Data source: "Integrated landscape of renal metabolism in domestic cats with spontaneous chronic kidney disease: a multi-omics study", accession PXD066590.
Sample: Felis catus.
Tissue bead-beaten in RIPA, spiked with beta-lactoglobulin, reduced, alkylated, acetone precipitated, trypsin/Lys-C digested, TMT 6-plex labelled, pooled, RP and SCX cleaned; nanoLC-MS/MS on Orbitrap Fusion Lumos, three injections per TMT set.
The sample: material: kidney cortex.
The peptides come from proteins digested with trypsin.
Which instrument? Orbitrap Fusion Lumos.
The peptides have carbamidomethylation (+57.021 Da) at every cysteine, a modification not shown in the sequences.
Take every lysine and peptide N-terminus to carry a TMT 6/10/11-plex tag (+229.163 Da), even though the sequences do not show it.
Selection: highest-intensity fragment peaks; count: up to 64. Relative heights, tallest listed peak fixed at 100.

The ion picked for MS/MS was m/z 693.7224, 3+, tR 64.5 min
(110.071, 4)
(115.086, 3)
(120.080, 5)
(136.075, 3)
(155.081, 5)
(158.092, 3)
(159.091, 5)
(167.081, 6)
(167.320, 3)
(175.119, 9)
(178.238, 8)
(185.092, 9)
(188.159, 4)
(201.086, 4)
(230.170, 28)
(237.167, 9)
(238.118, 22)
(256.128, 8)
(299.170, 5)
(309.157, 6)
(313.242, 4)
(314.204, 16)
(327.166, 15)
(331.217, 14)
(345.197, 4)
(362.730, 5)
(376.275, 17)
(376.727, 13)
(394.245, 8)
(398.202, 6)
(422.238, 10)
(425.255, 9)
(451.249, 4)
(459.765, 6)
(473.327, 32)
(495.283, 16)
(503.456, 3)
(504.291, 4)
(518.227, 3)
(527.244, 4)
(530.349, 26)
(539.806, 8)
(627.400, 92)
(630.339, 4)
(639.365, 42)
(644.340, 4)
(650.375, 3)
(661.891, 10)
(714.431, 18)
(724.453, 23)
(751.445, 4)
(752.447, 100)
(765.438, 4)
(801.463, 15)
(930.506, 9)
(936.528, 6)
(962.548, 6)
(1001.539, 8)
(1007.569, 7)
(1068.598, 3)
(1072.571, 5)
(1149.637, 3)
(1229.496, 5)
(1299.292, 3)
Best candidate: TPPNIPSAAAESSPGPK (0.99)
Precursor error: +1.9 ppm
Explained intensity: 75%
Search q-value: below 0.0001
Protein match: Deoxynucleoside triphosphate triphosphohydrolase SAMHD1 (SAMHD1, M3WHZ0)
Observed mass: 2078.145 Da
Order not fixed by the main ion series: P2-N4, P6-S7
What each peak is: y1 = 376.275 | y2 = 473.327 | y2²⁺ = 237.167 | y3 = 530.349 | y4 = 627.400 | y4²⁺ = 314.204 | y5 = 714.431 | y6 = 801.463 | y7 = 930.506 | y8 = 1001.539 | y9 = 1072.571 | b1 = 331.217 | b4 = 639.365 | b5 = 752.447 | b7 = 936.528 | b8 = 1007.569 | b10 = 1149.637 | a5 = 724.453 | int. PG = 155.081 | int. PS-H2O = 167.081 | int. PS = 185.092 | int. AE = 201.086 | int. PSA-H2O = 238.118 | int. PSA = 256.128 | int. PPN = 309.157 | int. PSAA = 327.166 | int. PSAAA = 398.202 | int. PPNI = 422.238 | int. PSAAAE = 527.244 | intact tag = 230.170